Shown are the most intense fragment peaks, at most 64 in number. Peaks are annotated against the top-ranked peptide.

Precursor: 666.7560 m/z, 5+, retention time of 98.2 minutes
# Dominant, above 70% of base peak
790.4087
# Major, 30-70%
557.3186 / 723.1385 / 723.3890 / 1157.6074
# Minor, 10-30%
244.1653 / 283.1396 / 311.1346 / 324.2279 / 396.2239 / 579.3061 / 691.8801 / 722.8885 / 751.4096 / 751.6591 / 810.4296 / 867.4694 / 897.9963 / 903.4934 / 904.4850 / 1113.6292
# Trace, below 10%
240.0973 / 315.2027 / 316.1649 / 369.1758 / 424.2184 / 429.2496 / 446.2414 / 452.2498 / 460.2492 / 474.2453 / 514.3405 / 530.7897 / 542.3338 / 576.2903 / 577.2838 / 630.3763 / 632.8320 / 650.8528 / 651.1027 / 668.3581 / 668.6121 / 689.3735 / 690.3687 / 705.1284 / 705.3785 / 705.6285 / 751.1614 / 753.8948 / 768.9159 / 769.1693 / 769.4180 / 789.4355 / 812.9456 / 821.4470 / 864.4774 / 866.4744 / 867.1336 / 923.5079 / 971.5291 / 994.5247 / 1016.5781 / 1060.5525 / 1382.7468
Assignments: {"y2 +PK": 244.1653, "y3 +A": 315.2027, "y4 +M": 446.2414, "y5 +M": 577.2838, "y6 +I": 690.3687, "y7 +V": 789.4355, "y10 +GVD": 1060.5525, "y11 +P": 1157.6074, "y11(2+)": 579.3061, "y13 +PK": 1382.7468, "y13(2+)": 691.8801, "y15(2+) +IE": 812.9456, "y17(2+) +GL": 897.9963, "y18(2+) +F": 971.5291, "y23(3+)": 821.4470, "y24(3+) +H": 867.1336, "b3-18": 240.0973, "b4-18": 311.1346, "b5-18": 424.2184, "int. PGVD": 369.1758, "int. EPKP": 452.2498, "y24(3+)+i": 867.4694}
Leading candidate: EGAAIAFAHGLNVHFGLIEPKPGVDVIMMAPK
Estimated confidence: 90%
Molecular formula: C153H241N39O40S2
Monoisotopic mass: 3328.7464 Da
Share of listed intensity explained: 28%
Backbone bonds with an ion: 14 of 31
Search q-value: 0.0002
Protein: Ketol-acid reductoisomerase (NADP(+)) (ilvC, A1B2W3)
Protein positions: 100-131
Organism: Paracoccus denitrificans
Order not shown by the fragments: E1-A8, G10-H14, G16-L17, I18-E19, P20-K21, G23-D25, P31-K32

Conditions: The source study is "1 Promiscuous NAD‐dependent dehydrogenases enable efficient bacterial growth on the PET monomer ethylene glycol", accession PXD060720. Derived from Paracoccus denitrificans SD1. Recorded for this sample: material: cells. Proteolytic enzyme: trypsin. Measured on Orbitrap Exploris 480 (HCD).